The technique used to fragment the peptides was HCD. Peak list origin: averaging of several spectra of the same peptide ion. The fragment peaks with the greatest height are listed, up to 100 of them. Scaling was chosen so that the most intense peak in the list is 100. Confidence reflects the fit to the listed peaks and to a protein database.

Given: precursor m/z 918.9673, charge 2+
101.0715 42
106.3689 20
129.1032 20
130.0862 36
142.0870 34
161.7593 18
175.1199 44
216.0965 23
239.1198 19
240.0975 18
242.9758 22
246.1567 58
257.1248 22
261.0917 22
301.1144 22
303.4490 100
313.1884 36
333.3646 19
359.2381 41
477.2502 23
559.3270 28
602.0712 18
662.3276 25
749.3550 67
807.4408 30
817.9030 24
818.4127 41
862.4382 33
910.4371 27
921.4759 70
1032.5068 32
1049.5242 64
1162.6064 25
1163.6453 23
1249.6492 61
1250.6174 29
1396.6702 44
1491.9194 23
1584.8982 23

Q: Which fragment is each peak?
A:
  175.1199 y(1)+ +R
  246.1567 y(2)+ +A
  359.2381 y(3)+ +I
  559.3270 y(5)+ +EA
  807.4408 y(7)+ +TF
  921.4759 y(8)+ +N
  1049.5242 y(9)+ +Q
  1162.6064 y(10)+ +L
  1249.6492 y(11)+ +S
  1396.6702 y(12)+ +M[Oxidation]
  862.4382 y(15)++ +AQQ
  313.1884 b(3)+ +IAQ
  1032.5068 y(9)-NH3+
  817.9030 y(14)-H2O++
  818.4127 y(14)-NH3++
  910.4371 prec-NH3++
  216.0965 int(NT)
  257.1248 int(QQ)
  101.0715 imm. Q

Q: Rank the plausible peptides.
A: IAQQM[Oxidation]SLQNTFEAIAR
Certainty: secure

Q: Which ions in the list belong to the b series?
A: b3.